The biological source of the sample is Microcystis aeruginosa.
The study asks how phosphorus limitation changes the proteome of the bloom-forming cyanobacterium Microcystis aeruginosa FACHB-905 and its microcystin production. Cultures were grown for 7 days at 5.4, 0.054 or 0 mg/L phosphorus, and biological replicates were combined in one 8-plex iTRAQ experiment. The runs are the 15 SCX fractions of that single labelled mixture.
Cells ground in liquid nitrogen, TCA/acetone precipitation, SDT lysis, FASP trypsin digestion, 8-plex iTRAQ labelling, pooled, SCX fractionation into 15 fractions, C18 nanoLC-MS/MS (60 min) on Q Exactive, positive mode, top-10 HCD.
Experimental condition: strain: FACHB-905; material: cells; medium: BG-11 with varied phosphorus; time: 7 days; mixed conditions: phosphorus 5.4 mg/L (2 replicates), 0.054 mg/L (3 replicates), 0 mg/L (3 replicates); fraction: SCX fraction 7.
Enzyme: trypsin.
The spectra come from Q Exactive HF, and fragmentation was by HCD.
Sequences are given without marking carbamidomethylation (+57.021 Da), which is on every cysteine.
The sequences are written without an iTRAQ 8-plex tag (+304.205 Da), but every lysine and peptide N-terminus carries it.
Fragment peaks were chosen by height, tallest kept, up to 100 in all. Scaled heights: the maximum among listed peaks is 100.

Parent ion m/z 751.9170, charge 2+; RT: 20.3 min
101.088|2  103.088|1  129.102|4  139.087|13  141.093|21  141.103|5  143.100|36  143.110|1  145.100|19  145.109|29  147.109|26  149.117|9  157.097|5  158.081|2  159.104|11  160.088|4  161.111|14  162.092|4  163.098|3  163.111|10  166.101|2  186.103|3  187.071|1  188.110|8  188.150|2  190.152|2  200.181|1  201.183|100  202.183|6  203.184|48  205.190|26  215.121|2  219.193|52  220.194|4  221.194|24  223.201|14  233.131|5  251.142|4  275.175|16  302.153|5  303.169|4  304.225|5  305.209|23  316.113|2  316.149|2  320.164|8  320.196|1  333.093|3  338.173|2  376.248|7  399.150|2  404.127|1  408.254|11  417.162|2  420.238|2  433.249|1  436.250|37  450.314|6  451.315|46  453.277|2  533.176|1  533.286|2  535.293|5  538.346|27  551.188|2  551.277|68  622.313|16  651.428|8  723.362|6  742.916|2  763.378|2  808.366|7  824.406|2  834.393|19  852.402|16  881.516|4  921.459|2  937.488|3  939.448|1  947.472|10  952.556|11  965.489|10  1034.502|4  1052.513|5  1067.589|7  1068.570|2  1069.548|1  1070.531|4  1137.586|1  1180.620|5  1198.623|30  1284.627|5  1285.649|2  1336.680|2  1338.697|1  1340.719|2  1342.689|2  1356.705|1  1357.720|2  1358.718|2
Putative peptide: MDAETISK, probability 98%
Modifications: only the fixed ones | Molecular formula: C50[13C]14H111N15[15N]2O21S | Calculated mass: 1501.8272 Da | Mass error: -5.1 ppm | Explained intensity: 33% | Backbone bonds with an ion: 6 of 7 | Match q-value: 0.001 | Protein match: Alpha-1,4 glucan phosphorylase (MAE_20180, B0JXL3) | Organism: Microcystis aeruginosa | Measured neutral mass: 1501.819 Da
Fragment ions:
551.277 → b2
451.315 → y1
436.250 → b1
538.346 → y2
305.209 → cleaved tag
834.393 → b5-H2O
622.313 → b3
852.402 → b5
952.556 → y6
408.254 → a1
965.489 → b6
947.472 → b6-H2O
651.428 → y3
1067.589 → y7
1052.513 → b7
1034.502 → b7-H2O
881.516 → y5
937.488 → a6
742.916 → p-H2O^2
417.162 → internal DAET
824.406 → a5
316.113 → internal DAE